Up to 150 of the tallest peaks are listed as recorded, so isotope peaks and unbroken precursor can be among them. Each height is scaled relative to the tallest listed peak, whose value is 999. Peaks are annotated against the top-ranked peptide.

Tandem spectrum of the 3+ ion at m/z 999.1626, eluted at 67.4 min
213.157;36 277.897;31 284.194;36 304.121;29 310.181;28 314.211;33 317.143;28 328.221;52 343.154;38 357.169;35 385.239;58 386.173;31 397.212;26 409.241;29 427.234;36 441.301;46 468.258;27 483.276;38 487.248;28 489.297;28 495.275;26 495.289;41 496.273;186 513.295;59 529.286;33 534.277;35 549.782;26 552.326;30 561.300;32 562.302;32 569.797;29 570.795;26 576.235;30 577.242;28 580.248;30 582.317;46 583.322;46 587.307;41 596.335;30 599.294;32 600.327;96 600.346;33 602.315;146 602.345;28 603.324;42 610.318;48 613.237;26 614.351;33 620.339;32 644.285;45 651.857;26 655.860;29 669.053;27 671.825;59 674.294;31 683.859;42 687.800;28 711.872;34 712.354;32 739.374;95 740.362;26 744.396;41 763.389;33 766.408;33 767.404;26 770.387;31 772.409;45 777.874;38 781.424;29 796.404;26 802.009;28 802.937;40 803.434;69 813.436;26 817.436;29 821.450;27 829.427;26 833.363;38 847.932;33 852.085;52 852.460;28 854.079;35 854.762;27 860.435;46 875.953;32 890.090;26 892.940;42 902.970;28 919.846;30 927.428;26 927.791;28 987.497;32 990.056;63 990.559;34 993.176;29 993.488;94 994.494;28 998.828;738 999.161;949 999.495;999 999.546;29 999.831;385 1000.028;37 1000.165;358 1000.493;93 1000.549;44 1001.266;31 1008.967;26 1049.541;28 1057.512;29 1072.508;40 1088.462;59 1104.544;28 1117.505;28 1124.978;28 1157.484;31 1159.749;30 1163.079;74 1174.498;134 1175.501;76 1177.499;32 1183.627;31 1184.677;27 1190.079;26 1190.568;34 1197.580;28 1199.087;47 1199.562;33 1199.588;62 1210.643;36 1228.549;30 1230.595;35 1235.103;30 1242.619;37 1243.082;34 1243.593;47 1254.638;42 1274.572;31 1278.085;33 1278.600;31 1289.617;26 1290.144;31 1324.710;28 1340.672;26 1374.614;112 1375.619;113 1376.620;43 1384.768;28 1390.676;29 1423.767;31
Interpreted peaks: 602.315 is y5; 739.374 is y6; 852.460 is y7; 483.276 is y8^2; 1228.549 is y21^2; 1278.085 is y22^2; 890.090 is y23^3; 328.221 is b3; 441.301 is b4; 1072.508 is b19^2; 1197.580 is b21^2; 712.354 is b13-NH3^2; 993.488 is precursor-NH3^3; 999.161 is precursor^3; 603.324 is y5 M+1; 999.495 is precursor^3 M+1; 999.831 is precursor^3 M+2; 1000.165 is precursor^3 M+3
Interpretation: TLLIVSHDQ[Deamidated]GFLDDVC[Carbamidomethyl]TDIIHLDAQR (very low, 15%); TLLIVSHDQGFLDDVC[Carbamidomethyl]TDIIHLDAQR with an M+1 precursor (very low, 15%); none of these (moderate, 70%)

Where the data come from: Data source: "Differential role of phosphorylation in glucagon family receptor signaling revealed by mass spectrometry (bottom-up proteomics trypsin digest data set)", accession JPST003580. The sample under study is from Homo sapiens. Experimental condition: strain: FreeStyle 293-F; material: cells; treatment: GIP (1-42); dose: 1 µM; time: 10 min. Protease used: trypsin.